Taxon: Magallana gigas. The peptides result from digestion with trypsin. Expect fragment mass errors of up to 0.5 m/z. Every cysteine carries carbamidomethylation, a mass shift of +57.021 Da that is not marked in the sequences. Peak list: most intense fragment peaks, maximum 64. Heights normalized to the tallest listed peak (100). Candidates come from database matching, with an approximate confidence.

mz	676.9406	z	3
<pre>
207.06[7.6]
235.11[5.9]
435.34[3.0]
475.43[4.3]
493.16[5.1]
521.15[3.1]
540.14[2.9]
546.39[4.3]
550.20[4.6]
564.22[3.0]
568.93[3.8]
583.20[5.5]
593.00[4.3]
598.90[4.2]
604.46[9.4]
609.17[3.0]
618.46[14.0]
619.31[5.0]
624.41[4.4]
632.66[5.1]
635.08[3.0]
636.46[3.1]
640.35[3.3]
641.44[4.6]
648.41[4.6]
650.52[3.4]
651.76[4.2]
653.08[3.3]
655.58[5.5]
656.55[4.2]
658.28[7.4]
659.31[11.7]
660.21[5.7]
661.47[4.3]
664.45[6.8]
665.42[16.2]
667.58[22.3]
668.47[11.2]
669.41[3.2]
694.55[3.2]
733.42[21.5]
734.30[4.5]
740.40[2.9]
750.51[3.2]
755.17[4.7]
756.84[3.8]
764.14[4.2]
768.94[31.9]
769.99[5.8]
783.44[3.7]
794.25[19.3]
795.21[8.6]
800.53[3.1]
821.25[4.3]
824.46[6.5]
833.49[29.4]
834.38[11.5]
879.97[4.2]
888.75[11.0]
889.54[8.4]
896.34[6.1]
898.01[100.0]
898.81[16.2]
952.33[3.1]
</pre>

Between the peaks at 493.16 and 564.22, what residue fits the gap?
For a gap of 71.06, the match is alanine (A), with residue mass 71.04.

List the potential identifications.
SFEEADDREGVEDDMER 99%

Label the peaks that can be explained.
435.34 (y3) | 550.20 (y4) | 665.42 (y5) | 733.42 (y12²⁺) | 768.94 (y13²⁺) | 833.49 (y14²⁺) | 898.01 (y15²⁺) | 235.11 (b2) | 493.16 (b4) | 564.22 (b5) | 740.40 (b13²⁺) | 888.75 (y15-H2O²⁺) | 207.06 (a2) | 618.46 (y10²⁺ or b11²⁺) | 794.25 (y6 or b7)

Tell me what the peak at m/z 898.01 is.
m/z: 898.01 | Ion: y15²⁺ | Description: the last 15 residues (EEADDREGVEDDMER), charge 2+

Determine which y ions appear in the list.
y3, y4, y5, y12, y13, y14 and y15.

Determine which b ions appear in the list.
b2, b4, b5 and b13.

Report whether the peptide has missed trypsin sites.
Number missed: 1, directly after R8.